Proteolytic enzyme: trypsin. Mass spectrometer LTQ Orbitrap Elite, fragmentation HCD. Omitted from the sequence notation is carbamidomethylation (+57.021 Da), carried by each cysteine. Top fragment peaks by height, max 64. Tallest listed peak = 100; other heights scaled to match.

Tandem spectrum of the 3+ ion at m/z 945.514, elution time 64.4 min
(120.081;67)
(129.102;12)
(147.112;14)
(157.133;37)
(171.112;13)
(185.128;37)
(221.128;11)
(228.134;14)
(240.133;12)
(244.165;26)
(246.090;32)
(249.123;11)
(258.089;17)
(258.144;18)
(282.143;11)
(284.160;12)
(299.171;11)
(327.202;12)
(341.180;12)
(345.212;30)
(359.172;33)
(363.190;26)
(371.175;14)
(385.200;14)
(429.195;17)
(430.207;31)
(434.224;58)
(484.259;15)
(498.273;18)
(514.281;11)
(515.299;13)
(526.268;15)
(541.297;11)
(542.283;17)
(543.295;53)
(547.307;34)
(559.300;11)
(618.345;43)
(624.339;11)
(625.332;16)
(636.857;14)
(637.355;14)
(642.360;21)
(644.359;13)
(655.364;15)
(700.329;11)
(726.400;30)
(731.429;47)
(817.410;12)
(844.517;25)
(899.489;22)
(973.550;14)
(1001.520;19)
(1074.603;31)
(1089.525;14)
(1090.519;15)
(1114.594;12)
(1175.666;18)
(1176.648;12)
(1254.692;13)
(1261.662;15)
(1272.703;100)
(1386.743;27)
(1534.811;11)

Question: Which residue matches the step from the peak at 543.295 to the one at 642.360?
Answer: Between the peaks lies a gap of 99.065, matching valine (V), for which the residue mass is 99.068.

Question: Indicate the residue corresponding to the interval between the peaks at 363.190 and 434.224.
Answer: The two peaks differ by 71.034; this matches alanine (A), residue mass 71.037.

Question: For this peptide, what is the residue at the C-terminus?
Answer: Lysine, K.

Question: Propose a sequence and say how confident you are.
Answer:
- AIMNLVTGVTSLTFNPTTEILAIASEK (firm, 99%)

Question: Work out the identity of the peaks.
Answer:
1272.703  y(12)
120.081  imm F
434.224  y(4)
543.295  b(5)
731.429  y(7)
618.345  y(6)
185.128  b(2)
157.133  a(2)
547.307  y(5)
359.172  int IMN
246.090  int MN
430.207  b(4)
1074.603  y(10)
1386.743  y(13)
363.190  y(3)
844.517  y(8)
899.489  b(9)
642.360  b(6)
258.144  y(2)-H2O
542.283  int PTTEI
429.195  int PTTE
625.332  b(6)-NH3
655.364  int PTTEIL
526.268  b(5)-NH3
637.355  y(12)^2+ isotope
228.134  int NL
973.550  y(9)
147.112  y(1)
636.857  y(12)^2+
1254.692  y(12)-H2O
515.299  a(5)
129.102  y(1)-H2O
327.202  int NLV
249.123  int TF
221.128  int TF-CO

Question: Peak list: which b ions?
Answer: b2, b4, b5, b6 and b9.

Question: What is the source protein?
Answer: U3 small nucleolar RNA-associated protein 18 homolog (UTP18, Q9Y5J1), residues 468 to 494.

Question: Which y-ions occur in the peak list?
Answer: y1, y3, y4, y5, y6, y7, y8, y9, y10, y12 and y13.